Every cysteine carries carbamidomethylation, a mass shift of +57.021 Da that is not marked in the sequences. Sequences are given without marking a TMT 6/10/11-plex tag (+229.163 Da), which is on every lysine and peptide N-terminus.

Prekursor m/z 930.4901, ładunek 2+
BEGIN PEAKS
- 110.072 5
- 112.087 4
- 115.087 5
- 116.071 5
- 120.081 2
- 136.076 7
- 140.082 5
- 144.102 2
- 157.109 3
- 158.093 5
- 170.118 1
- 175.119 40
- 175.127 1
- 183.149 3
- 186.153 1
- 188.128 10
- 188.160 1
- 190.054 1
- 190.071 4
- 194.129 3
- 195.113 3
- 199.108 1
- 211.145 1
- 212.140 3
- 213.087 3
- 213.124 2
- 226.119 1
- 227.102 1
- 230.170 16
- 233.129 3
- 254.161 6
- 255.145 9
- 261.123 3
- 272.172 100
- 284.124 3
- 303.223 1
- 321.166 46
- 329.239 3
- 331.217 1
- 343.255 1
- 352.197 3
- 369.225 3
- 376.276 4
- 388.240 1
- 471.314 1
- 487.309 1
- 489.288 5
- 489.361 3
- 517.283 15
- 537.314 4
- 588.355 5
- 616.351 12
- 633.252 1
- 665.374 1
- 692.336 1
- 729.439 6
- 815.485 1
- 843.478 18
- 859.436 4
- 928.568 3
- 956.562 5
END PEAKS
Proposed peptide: TGEVLNIPDAYADPR
P(correct): 0.99
Mods: only the fixed ones
Formula: C79[13C]4H131N20[15N]O27
Precursor mass error: +1.5 ppm
Intensity explained: 67%
Backbone bonds with an ion: 10 of 14
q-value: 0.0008
Order not fixed by the main ion series: P8-D9, A10-D13
Interpreted peaks: imm(R-NH3) (112.087), imm(Y) (136.076), y1-H2O (157.109), y1-NH3 (158.093), y1 (175.119), int. IP-CO (183.149), int. IP (211.145), int. PD (213.087), tag ion (230.170), y2-H2O (254.161), y2-NH3 (255.145), y2 (272.172), int. PDA (284.124), a1 (303.223), b1 (331.217), b2 (388.240), a3 (489.288), b3 (517.283), a4 (588.355), b4 (616.351), int. PDAYAD (633.252), y6 (692.336), b5 (729.439), a6 (815.485), b6 (843.478), a7 (928.568), b7 (956.562)

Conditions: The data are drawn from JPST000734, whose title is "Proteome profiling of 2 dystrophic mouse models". The sample derives from Mus musculus. The sample: strain: C57BL/6 background; material: tibialis anterior muscle; health: mixed: healthy and Duchenne muscular dystrophy models; multiplexed genotypes: wild type, mdx, mdx52 (3 mice each); fraction: IEF fraction 13. Proteins were digested with trypsin. The fragmentation method was HCD, and the measurements were made on Q Exactive.